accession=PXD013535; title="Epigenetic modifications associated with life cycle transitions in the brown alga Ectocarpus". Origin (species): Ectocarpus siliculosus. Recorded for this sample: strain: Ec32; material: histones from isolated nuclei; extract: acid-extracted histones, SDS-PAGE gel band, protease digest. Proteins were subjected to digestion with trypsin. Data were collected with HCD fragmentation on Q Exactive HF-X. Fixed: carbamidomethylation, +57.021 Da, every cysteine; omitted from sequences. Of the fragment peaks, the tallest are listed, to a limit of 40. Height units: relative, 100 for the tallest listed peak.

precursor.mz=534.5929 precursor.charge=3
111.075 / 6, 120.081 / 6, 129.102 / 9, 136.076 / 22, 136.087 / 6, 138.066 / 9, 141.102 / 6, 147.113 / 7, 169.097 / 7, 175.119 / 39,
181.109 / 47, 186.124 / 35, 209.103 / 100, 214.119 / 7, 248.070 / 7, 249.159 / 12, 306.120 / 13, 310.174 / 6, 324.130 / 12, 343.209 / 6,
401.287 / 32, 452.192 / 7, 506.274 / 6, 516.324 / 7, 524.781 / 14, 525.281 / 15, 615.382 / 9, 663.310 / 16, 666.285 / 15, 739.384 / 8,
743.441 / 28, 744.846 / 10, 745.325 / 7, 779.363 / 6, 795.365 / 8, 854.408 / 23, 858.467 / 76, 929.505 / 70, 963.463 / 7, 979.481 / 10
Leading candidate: IYSCVTDKEYPAR
Conf.: secure, 99%
Chemical formula: C70H108N18O23S; Mass error: +0.8 ppm; Cleavages seen: 6 of 12; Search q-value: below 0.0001; Protein: Soluble NSF Attachment Protein (SNAP) Receptor (SNARE), Vesicle-associated membrane protein (SNR6, D8LQ56); Protein positions: 69-81; Organism: Ectocarpus siliculosus; Observed mass: 1600.757 Da; Residues the ladder does not order: S3-V5, T6-E9, P11-A12
Fragment ions: 175.119 (y1+); 343.209 (y3+); 506.274 (y4+); 979.481 (y8+); 663.310 (y11++); 744.846 (y12++); 249.159 (a2+); 136.076 (immonium Y)
Probably mixed in: HADQVDLLR [z=2] - 209.103 (b2+); 324.130 (b3+); 401.287 (y3+); 452.192 (b4+); 615.382 (y5+); 666.285 (b6+); 743.441 (y6+); 858.467 (y7+); 929.505 (y8+)